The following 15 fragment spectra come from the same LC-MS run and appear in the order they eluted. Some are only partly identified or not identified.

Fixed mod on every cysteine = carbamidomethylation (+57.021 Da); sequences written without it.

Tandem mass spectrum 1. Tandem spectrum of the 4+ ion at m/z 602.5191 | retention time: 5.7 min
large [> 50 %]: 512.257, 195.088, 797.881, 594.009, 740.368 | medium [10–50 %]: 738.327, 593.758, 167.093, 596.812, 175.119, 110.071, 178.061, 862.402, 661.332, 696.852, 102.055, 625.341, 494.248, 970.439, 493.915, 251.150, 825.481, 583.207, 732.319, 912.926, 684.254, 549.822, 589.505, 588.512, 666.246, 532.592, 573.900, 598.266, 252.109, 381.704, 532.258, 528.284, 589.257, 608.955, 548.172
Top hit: GHGSEDTEDSAEHRHHLP(+15.99)SHR
Confidence: about even
Other candidates: GHGSEDTEDSAEHRHHLPSH(+15.99)R [less likely]
The peaks do not settle the modification site.
Identified fragments under the best match:
- 175.12: y1
- 512.26: y4
- 625.34: y5
- 381.70: y6²⁺
- 528.28: y8²⁺
- 596.81: y9²⁺
- 661.33: y10²⁺
- 696.85: y11²⁺
- 740.37: y12²⁺
- 493.92: y12³⁺
- 797.88: y13²⁺
- 532.26: y13³⁺
- 862.40: y14²⁺
- 912.93: y15²⁺
- 608.96: y15³⁺
- 970.44: y16²⁺
- 738.33: y19³⁺
- 195.09: b2
- 252.11: b3
- 583.21: b6
- 684.25: b7
- 494.25: y4-H2O
- 666.25: b7-H2O
- 167.09: a2
- 598.27: precursor-NH3⁴⁺
- 251.15: int(HL)
- 102.06: imm. E
- 110.07: imm. H
- 532.59: y13³⁺ M+1

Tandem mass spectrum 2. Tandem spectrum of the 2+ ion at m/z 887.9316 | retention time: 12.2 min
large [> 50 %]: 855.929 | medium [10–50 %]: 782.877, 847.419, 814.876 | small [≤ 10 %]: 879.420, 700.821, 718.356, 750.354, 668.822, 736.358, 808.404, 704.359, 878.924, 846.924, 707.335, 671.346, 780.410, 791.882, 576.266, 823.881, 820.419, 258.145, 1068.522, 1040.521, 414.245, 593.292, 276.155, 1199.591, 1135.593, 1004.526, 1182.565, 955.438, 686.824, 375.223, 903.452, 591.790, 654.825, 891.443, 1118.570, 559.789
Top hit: RKEQEHM(+15.99)INW(+31.99)VEK
Confidence: highly likely
Other candidates: none
Error: +1.0 ppm | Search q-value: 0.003 | From protein: ATP synthase peripheral stalk subunit b, mitochondrial (ATP5PB, P24539)
Identified fragments:
- 276.16: y2
- 375.22: y3
- 593.29: y4
- 707.34: y5
- 820.42: y6
- 414.25: b3
- 671.35: b5
- 808.40: b6
- 955.44: b7
- 1068.52: b8
- 1182.57: b9
- 591.79: b9²⁺
- 700.82: b10²⁺
- 750.35: b11²⁺
- 814.88: b12²⁺
- 258.15: y2-H2O
- 576.27: y4-NH3
- 903.45: y7-CH4SO
- 1040.52: y8-CH4SO
- 891.44: b7-CH4SO
- 1004.53: b8-CH4SO
- 1118.57: b9-CH4SO
- 780.41: a6
- 855.93: precursor-CH4SO²⁺
- 878.92: precursor-H2O²⁺
- 879.42: precursor-NH3²⁺

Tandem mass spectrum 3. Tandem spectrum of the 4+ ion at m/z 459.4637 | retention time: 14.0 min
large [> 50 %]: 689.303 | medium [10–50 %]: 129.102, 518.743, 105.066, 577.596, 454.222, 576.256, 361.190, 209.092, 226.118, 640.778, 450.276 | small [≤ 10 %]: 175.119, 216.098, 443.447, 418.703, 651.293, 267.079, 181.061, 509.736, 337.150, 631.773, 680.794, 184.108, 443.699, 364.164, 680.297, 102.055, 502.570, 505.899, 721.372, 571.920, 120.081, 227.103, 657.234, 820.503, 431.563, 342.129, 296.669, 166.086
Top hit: SQNKPEDEADEW(+3.99)ARR
Confidence: highly likely
Other candidates: none
Error: +0.8 ppm | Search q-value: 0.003 | From protein: LIM domain-binding protein 3 (LDB3, O75112)
Identified fragments:
- 175.12: y1
- 296.67: y4²⁺
- 721.37: y5
- 361.19: y5²⁺
- 418.70: y6²⁺
- 454.22: y7²⁺
- 518.74: y8²⁺
- 576.26: y9²⁺
- 640.78: y10²⁺
- 689.30: y11²⁺
- 502.57: y12³⁺
- 216.10: b2
- 509.74: y8-H2O²⁺
- 631.77: y10-H2O²⁺
- 680.30: y11-H2O²⁺
- 680.79: y11-NH3²⁺
- 209.09: int(PE-H2O)
- 227.10: int(PE)
- 342.13: int(PED)
- 657.23: int(PEDEAD)
- 102.06: imm. E

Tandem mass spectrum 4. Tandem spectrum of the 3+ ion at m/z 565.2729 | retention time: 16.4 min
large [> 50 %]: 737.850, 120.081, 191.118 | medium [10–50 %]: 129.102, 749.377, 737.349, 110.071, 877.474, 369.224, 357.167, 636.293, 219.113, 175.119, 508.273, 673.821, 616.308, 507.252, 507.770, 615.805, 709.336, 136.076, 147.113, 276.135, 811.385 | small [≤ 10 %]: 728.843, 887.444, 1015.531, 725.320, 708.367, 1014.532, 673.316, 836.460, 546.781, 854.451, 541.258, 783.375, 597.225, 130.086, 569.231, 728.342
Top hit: AFGADSEHKLETSSGR via the M+2 peak
Confidence: almost certain
Other candidates: none
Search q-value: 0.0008 | From protein: Isoform 5 of Peptidyl-glycine alpha-amidating monooxygenase (PAM, P19021-5)
Identified fragments:
- 175.12: y1
- 507.25: y5
- 636.29: y6
- 749.38: y7
- 877.47: y8
- 1014.53: y9
- 507.77: y9²⁺
- 615.81: y11²⁺
- 673.32: y12²⁺
- 737.35: y14²⁺
- 219.11: b2
- 276.14: b3
- 728.34: y14-H2O²⁺
- 728.84: y14-NH3²⁺
- 191.12: a2
- 110.07: imm. H
- 120.08: imm. F
- 508.27: y9²⁺ M+1
- 616.31: y11²⁺ M+1
- 673.82: y12²⁺ M+1
- 737.85: y14²⁺ M+1
- 1015.53: y9 M+1

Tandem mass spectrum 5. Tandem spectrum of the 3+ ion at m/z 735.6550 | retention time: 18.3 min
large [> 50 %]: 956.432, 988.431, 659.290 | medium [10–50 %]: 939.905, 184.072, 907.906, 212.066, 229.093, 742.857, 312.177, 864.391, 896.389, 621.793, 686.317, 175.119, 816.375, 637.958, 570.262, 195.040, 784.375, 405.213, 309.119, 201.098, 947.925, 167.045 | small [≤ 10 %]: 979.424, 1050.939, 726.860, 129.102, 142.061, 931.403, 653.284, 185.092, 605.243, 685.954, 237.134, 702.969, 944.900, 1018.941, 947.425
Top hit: NNPSCM(+15.99)LESSNRLDEEHR via the M+1 peak
Confidence: almost certain
Other candidates: none
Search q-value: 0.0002 | From protein: Dystrobrevin alpha (DTNA, Q9Y4J8)
Identified fragments:
- 175.12: y1
- 312.18: y2
- 570.26: y4
- 621.79: y10²⁺
- 686.32: y11²⁺
- 742.86: y12²⁺
- 816.38: y13²⁺
- 896.39: y14²⁺
- 939.91: y15²⁺
- 988.43: y16²⁺
- 659.29: y16³⁺
- 229.09: b2
- 784.38: y13-CH4SO²⁺
- 864.39: y14-CH4SO²⁺
- 907.91: y15-CH4SO²⁺
- 956.43: y16-CH4SO²⁺
- 979.42: y16-H2O²⁺
- 212.07: b2-NH3
- 309.12: b3-NH3
- 201.10: a2
- 185.09: int(PS)
- 605.24: int(PSCM(+15.99)L)

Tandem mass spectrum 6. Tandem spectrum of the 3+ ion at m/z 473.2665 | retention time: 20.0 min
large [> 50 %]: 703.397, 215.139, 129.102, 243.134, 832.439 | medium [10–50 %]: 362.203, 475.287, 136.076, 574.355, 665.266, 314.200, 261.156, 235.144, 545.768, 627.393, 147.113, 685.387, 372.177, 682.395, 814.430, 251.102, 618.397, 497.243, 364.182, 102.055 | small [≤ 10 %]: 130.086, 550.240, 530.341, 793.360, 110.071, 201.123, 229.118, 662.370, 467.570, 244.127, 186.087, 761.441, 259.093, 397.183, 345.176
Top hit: ELQKVDEALKDK via the M+2 peak
Confidence: more likely than not
Other candidates: none
Identified fragments:
- 147.11: y1
- 574.36: y5
- 703.40: y6
- 243.13: b2
- 129.10: y1-H2O
- 130.09: y1-NH3
- 244.13: y2-H2O
- 685.39: y6-H2O
- 102.06: a1
- 215.14: a2

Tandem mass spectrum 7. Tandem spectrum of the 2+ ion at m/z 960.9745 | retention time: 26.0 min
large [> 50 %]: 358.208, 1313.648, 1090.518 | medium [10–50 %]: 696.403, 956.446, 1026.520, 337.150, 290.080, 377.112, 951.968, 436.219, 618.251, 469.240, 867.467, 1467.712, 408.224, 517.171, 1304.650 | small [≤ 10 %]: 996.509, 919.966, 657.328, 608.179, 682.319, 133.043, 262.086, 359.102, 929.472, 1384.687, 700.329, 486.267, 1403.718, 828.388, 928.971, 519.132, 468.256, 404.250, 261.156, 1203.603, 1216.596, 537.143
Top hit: EPQVYTLPPSREEM(+15.99)TK
Confidence: about even
Other candidates: none
Identified fragments:
- 1090.52: y9
- 1203.60: y10
- 1304.65: y11
- 1467.71: y12
- 929.47: y8-CH4SO
- 1026.52: y9-CH4SO
- 1403.72: y12-CH4SO
- 337.15: b3-H2O
- 436.22: b4-H2O
- 700.33: b6-H2O
- 828.39: b14-H2O²⁺
- 928.97: precursor-CH4SO²⁺
- 951.97: precursor-H2O²⁺

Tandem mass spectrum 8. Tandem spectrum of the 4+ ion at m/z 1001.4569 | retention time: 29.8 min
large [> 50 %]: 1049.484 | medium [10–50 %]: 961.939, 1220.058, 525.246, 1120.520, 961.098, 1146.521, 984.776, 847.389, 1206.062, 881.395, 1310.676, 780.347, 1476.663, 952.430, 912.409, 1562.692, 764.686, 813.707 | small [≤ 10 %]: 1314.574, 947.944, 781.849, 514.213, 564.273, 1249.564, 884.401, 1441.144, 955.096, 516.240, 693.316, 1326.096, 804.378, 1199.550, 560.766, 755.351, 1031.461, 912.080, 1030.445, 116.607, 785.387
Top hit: LQNPSREVCDN(+0.98)SREHVPSGQFPDTEAPATSETSNSR via the M+2 peak
Confidence: highly likely
Other candidates: LQN(+0.98)PSREVCDNSREHVPSGQFPDTEAPATSETSNSR via the M+2 peak [less likely]
From protein: Starch-binding domain-containing protein 1 (STBD1, O95210)
Identified fragments under the best match:
- 564.27: y5
- 693.32: y6
- 780.35: y7
- 881.40: y8
- 952.43: y9
- 1049.48: y10
- 525.25: y10²⁺
- 1120.52: y11
- 560.77: y11²⁺
- 1249.56: y12
- 1562.69: y15
- 781.85: y15²⁺
- 1199.55: b10
- 1314.57: b11
- 912.41: b15²⁺
- 961.94: b16²⁺
- 1146.52: b20²⁺
- 764.69: b20³⁺
- 1220.06: b21²⁺
- 813.71: b21³⁺
- 1326.10: b23²⁺
- 884.40: b23³⁺
- 1441.14: b25²⁺
- 961.10: b25³⁺
- 1476.66: b26²⁺
- 984.78: b26³⁺
- 516.24: y10-H2O²⁺
- 514.21: int(PDTEA)

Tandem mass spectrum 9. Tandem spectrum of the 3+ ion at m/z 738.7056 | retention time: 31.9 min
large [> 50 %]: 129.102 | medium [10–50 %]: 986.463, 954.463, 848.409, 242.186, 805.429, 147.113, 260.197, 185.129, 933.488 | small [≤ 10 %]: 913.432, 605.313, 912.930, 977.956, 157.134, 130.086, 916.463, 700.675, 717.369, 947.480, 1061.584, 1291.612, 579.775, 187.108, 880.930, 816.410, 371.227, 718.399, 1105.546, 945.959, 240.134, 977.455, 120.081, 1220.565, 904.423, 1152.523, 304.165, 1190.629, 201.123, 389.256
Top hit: LKFEM(+15.99)TEQEKQSITDELK via the M+1 peak
Confidence: almost certain
Other candidates: none
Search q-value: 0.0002 | From protein: Sarcolemmal membrane-associated protein (SLMAP, Q14BN4)
Identified fragments:
- 147.11: y1
- 260.20: y2
- 605.31: y5
- 718.40: y6
- 805.43: y7
- 933.49: y8
- 1061.58: y9
- 1190.63: y10
- 848.41: y14²⁺
- 986.46: y16²⁺
- 700.68: y17³⁺
- 242.19: b2
- 389.26: b3
- 1152.52: b9
- 912.93: b15²⁺
- 977.46: b16²⁺
- 129.10: y1-H2O
- 130.09: y1-NH3
- 371.23: y3-H2O
- 916.46: y8-NH3
- 816.41: y14-CH4SO²⁺
- 954.46: y16-CH4SO²⁺
- 977.96: y16-NH3²⁺
- 904.42: b15-NH3²⁺
- 201.12: int(SI)
- 120.08: imm. F
- 913.43: b15²⁺ M+1

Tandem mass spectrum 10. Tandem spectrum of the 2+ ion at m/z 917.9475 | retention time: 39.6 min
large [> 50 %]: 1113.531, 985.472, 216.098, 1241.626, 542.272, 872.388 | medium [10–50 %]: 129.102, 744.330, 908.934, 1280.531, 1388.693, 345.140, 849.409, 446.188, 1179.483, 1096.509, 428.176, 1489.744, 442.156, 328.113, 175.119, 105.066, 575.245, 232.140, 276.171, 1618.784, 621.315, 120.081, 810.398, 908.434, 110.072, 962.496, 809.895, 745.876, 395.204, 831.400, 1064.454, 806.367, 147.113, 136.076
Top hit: SQETFKQLQSDFYGR via the M+1 peak
Confidence: almost certain
Other candidates: none
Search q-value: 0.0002 | From protein: Early endosome antigen 1 (EEA1, Q15075)
Identified fragments:
- 175.12: y1
- 232.14: y2
- 395.20: y3
- 542.27: y4
- 744.33: y6
- 872.39: y7
- 985.47: y8
- 1113.53: y9
- 1241.63: y10
- 621.32: y10²⁺
- 1388.69: y11
- 1489.74: y12
- 1618.78: y13
- 809.90: y13²⁺
- 216.10: b2
- 345.14: b3
- 446.19: b4
- 849.41: b7
- 962.50: b8
- 1096.51: y9-NH3
- 328.11: b3-NH3
- 428.18: b4-H2O
- 575.25: b5-H2O
- 831.40: b7-H2O
- 908.43: precursor-H2O²⁺
- 908.93: precursor-NH3²⁺
- 276.17: int(FK)
- 120.08: imm. F
- 136.08: imm. Y
- 810.40: y13²⁺ M+1

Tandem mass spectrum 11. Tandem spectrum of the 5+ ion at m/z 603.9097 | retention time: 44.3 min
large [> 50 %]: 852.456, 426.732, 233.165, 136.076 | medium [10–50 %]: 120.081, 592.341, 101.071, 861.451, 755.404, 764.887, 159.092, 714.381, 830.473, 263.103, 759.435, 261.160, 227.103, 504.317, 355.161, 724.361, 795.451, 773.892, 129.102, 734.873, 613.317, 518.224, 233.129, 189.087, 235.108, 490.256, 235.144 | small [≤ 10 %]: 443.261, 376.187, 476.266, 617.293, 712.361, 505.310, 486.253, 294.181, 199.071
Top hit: FIWTNHKFNVTGTPEQYVPYSTTRK via the M+1 peak
Confidence: highly likely
Other candidates: none
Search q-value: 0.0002 | From protein: NADH dehydrogenase [ubiquinone] 1 alpha subcomplex subunit 12 (NDUFA12, Q9UI09)
Identified fragments:
- 505.31: y4
- 592.34: y5
- 755.40: y6
- 852.46: y7
- 426.73: y7²⁺
- 476.27: y8²⁺
- 734.87: y12²⁺
- 490.26: y12³⁺
- 261.16: b2
- 773.89: b13²⁺
- 129.10: y1-H2O
- 613.32: y10-NH3²⁺
- 764.89: b13-H2O²⁺
- 233.17: a2
- 189.09: int(ST)
- 227.10: int(PE)
- 355.16: int(PEQ)
- 518.22: int(PEQY)
- 617.29: int(PEQYV)
- 101.07: imm. Q
- 120.08: imm. F
- 136.08: imm. Y
- 159.09: imm. W

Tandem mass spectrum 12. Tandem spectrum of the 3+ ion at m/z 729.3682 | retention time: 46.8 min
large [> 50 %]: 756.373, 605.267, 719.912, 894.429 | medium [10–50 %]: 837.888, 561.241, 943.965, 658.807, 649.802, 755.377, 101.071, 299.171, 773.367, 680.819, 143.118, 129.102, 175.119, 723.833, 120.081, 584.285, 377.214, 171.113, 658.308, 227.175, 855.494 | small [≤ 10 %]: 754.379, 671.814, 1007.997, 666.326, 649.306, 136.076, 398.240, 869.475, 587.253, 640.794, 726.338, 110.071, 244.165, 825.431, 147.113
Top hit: GLQVIEVTAYNRDSFDTTR via the M+1 peak
Confidence: almost certain
Other candidates: none
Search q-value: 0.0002 | From protein: Alpha-sarcoglycan (SGCA, Q16586)
Identified fragments:
- 175.12: y1
- 377.21: y3
- 726.34: y6
- 723.83: y12²⁺
- 773.37: y13²⁺
- 837.89: y14²⁺
- 894.43: y15²⁺
- 943.97: y16²⁺
- 1008.00: y17²⁺
- 171.11: b2
- 299.17: b3
- 398.24: b4
- 143.12: a2
- 101.07: imm. Q
- 120.08: imm. F
- 136.08: imm. Y

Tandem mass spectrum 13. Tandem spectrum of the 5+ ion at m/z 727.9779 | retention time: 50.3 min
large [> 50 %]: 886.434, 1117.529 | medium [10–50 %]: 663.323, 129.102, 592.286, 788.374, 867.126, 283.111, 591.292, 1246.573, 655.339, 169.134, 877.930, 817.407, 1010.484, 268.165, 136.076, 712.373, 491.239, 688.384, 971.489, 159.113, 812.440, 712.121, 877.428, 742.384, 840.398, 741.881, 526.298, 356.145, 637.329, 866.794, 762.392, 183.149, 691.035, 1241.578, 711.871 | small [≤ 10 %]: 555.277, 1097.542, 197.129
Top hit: VYKAPEEPNIQVNPLGIPVNSKEPEEVATCVGR via the M+2 peak
Confidence: more likely than not
Other candidates: none
Identified fragments:
- 491.24: y4
- 592.29: y5
- 663.32: y6
- 762.39: y7
- 1117.53: y10
- 1246.57: y11
- 788.37: y14²⁺
- 886.43: y16²⁺
- 591.29: y16³⁺
- 971.49: y18²⁺
- 817.41: b7
- 741.88: b13²⁺
- 877.43: y16-H2O²⁺
- 1010.48: b9-H2O
- 169.13: int(PV-CO)
- 197.13: int(PV)
- 268.17: int(PLG)
- 356.15: int(PEE)
- 526.30: int(PVNSK)
- 655.34: int(PVNSKE)
- 136.08: imm. Y
- 742.38: b13²⁺ M+1
- 877.93: y16-H2O²⁺ M+1

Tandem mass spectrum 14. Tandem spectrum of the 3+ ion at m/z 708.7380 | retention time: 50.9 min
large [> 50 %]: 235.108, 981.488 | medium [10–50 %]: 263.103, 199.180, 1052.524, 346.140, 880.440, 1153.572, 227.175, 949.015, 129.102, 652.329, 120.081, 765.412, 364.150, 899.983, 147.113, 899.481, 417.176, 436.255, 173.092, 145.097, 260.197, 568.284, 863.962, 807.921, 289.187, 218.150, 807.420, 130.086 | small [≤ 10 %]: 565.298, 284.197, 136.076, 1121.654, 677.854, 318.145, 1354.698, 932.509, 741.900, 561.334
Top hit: LIVALMKPSRLYDAYELK via the M+1 peak
Confidence: highly likely
Other candidates: none
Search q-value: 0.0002 | From protein: Annexin A5 (ANXA5, P08758)
Identified fragments:
- 147.11: y1
- 260.20: y2
- 1354.70: y11
- 677.85: y11²⁺
- 741.90: y12²⁺
- 807.42: y13²⁺
- 863.96: y14²⁺
- 899.48: y15²⁺
- 949.02: y16²⁺
- 227.18: b2
- 932.51: b16²⁺
- 129.10: y1-H2O
- 130.09: y1-NH3
- 199.18: a2
- 284.20: int(IVA)
- 346.14: int(AYE-H2O)
- 364.15: int(AYE)
- 136.08: imm. Y
- 807.92: y13²⁺ M+1
- 899.98: y15²⁺ M+1

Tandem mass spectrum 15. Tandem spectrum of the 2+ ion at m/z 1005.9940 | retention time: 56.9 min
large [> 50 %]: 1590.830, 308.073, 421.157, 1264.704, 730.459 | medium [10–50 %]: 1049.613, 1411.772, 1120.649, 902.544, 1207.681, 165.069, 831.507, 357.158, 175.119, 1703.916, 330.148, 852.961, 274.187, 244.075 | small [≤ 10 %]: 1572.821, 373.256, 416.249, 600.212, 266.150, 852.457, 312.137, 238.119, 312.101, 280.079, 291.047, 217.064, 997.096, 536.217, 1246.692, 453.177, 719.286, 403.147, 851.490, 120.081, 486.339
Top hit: M(+31.99)CLYFGSAFATPFLVVR
Confidence: highly likely
Other candidates: none
Error: -0.4 ppm | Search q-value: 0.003 | From protein: Cytochrome c oxidase subunit 7C, mitochondrial (COX7C, P15954)
Identified fragments:
- 175.12: y1
- 274.19: y2
- 373.26: y3
- 486.34: y4
- 730.46: y6
- 831.51: y7
- 902.54: y8
- 1049.61: y9
- 1120.65: y10
- 1207.68: y11
- 1264.70: y12
- 1411.77: y13
- 600.21: b4
- 1246.69: y12-H2O
- 120.08: imm. F

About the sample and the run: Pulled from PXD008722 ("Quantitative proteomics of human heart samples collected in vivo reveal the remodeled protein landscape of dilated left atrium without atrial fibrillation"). Origin (species): Homo sapiens. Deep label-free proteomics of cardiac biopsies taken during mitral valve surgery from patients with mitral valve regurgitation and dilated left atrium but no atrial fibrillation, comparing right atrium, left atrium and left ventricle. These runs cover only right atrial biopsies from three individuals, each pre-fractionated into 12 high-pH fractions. Conditions of this sample: material: right atrium biopsy; clinical group: mitral valve regurgitation; fraction: 7. Digest: trypsin. Instrument = Q Exactive; fragmentation = HCD.